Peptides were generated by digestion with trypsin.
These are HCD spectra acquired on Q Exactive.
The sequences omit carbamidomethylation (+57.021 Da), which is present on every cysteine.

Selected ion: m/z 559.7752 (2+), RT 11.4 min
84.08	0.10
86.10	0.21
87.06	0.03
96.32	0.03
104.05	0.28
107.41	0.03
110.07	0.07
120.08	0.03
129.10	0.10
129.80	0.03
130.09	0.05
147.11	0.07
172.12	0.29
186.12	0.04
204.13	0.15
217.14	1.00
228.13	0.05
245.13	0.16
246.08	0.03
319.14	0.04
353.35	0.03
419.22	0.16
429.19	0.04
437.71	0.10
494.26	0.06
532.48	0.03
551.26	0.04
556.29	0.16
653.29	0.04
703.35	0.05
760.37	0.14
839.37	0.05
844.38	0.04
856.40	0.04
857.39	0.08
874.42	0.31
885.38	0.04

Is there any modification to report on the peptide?
No.

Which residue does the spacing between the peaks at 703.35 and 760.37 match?
The residue mass of glycine (G) is 57.02, which matches the gap of 57.02.

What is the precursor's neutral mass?
Take the m/z, subtract 1.00728, multiply what remains by 2, and you get 1117.536 Da.

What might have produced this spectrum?
MINGFHGSAGK
P(correct): 99%
Lower-ranked matches: none

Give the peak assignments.
- a2+, 217.14
- y9+, 874.42
- imm M, 104.05
- imm L/I, 86.10
- b2+, 245.13
- y6+, 556.29
- y5+, 419.22
- y2+, 204.13
- y8+, 760.37
- y9++, 437.71
- imm K-NH3, 84.08
- y1-H2O+, 129.10
- y9-NH3+, 857.39
- imm H, 110.07
- y1+, 147.11
- y10++, 494.26
- internal IN, 228.13
- y1-NH3+, 130.09
- y7+, 703.35
- y9-NH3++, 429.19
- internal NGF, 319.14
- p-NH3++, 551.26
- y9-H2O+, 856.40
- y2-H2O+, 186.12
- b8+, 844.38
- imm N, 87.06
- imm F, 120.08

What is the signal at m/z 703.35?
The peak at m/z 703.35 comes from y7+, that is, the last 7 residues (FHGSAGK), charge 1+.

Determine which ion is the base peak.
The ion observed at m/z 217.14 is a2+. It represents the first 2 residues (MI), charge 1+, minus CO.

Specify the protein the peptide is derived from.
Jacalin-related lectin 9 (JAL9, F4IB95, Arabidopsis thaliana), residues 144 to 154; number of other genes with the same peptide: 3.

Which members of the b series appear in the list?
b2 and b8.